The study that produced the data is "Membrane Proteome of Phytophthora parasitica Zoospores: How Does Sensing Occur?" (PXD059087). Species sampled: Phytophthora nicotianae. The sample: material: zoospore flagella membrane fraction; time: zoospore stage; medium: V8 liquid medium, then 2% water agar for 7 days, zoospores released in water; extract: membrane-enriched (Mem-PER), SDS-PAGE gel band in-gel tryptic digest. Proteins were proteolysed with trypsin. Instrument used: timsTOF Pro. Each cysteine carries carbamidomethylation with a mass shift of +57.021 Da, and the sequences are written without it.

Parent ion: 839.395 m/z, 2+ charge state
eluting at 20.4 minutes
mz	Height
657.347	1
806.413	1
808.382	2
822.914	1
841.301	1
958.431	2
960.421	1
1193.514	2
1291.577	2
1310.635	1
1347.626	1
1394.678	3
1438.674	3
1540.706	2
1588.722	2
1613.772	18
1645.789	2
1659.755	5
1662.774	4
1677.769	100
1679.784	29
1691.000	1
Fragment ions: prec 1677.769 | y10 1193.514 | y13 1540.706 | b8 958.431
Peptide call: HFTVDWTAPQSNM[+15.9949]K [60%]
Observed mass: 1676.775 Da